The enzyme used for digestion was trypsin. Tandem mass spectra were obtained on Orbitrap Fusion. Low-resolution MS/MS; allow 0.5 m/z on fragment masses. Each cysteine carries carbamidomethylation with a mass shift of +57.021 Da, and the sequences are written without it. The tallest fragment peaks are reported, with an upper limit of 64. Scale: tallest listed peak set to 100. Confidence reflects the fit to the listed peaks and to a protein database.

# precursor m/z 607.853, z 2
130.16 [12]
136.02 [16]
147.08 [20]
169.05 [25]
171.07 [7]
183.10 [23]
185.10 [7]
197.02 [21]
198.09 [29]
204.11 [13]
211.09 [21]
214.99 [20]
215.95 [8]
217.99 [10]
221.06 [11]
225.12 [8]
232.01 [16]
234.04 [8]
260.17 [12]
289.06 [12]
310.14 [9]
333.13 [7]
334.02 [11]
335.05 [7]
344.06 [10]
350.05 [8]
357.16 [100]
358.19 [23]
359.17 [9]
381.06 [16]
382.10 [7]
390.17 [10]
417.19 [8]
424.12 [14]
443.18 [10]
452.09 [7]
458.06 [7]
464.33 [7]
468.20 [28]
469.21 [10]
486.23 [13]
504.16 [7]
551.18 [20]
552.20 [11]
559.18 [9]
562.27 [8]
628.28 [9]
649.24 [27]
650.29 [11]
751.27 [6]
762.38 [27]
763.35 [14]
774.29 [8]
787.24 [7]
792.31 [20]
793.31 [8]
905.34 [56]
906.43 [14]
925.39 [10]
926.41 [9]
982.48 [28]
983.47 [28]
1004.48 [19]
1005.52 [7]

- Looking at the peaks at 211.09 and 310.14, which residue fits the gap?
  The gap is 99.05, which matches valine (V), residue mass 99.07.

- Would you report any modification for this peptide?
  No, none to report.

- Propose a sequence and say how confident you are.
  LPVIETTNLSK, probability 99%

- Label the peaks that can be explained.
  147.08 y1 | 183.10 a2 | 211.09 b2 | 234.04 y2 | 310.14 b3 | 443.18 y4-18 | 562.27 y5 | 774.29 y7-18 | 792.31 y7 | 793.31 y7 13C | 905.34 y8 | 906.43 y8 13C | 1004.48 y9 | 1005.52 y9 13C

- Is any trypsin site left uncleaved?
  None.

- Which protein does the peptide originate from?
  ABC transporter related (Tery_4399, Q10WI7), residues 17 to 27.

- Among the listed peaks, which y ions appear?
  y1, y2, y5, y7, y8 and y9.